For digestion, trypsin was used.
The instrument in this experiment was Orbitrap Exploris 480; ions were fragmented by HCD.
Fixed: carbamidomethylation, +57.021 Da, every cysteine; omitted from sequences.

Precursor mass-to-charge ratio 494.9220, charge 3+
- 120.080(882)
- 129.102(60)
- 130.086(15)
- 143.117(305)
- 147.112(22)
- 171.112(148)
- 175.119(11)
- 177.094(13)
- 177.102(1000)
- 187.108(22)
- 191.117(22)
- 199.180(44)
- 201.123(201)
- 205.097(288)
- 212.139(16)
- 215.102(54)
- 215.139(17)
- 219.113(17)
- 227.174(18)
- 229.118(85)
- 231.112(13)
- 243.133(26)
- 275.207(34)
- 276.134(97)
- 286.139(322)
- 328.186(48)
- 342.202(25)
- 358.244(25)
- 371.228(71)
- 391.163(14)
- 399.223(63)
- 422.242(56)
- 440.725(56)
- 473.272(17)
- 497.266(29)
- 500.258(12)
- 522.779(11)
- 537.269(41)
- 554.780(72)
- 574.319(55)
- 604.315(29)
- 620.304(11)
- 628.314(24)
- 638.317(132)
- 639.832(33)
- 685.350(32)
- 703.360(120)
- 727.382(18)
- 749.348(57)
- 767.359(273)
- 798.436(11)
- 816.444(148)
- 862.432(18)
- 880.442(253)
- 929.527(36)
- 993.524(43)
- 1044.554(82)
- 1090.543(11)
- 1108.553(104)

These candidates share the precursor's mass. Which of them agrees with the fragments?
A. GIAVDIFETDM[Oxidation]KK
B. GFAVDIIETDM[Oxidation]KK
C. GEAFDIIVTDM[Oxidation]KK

Answer: B, GFAVDIIETDM[Oxidation]KK. Match counts for b and y ions: 7 for A, 16 for B and 5 for C.

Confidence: almost certain, 99%
Peak identities: 177.102 a2 | 120.080 imm F | 286.139 int(AVD) | 143.117 int(AV-CO) | 205.097 b2 | 767.359 y6 | 880.442 y7 | 201.123 int(DI-CO) | 171.112 int(AV) | 816.444 y7-CH4SO | 638.317 y5 | 703.360 y6-CH4SO | 1108.553 y9 | 276.134 b3 | 229.118 int(DI) | 1044.554 y9-CH4SO | 554.780 y9++ | 399.223 int(AVDI) | 129.102 y1-H2O | 749.348 y6-H2O | 422.242 y3 | 440.725 y7++ | 574.319 y5-CH4SO | 215.102 int(VD) | 328.186 int(VDI) | 199.180 int(II-CO) | 993.524 y8 | 537.269 y4 | 929.527 y8-CH4SO | 275.207 y2 | 639.832 y11++ | 604.315 y10++ | 497.266 y8++ | 243.133 int(IE) | 358.244 y3-CH4SO | 342.202 int(DII) | 147.112 y1 | 191.117 int(FA-CO) | 187.108 int(VD-CO) | 862.432 y7-H2O | 227.174 int(II) | 215.139 int(IE-CO) | 219.113 int(FA) | 473.272 y4-CH4SO | 130.086 y1-NH3 | 391.163 int(DM[Oxidation]K) | 522.779 y9-CH4SO++ | 1090.543 y9-H2O | 620.304 y5-H2O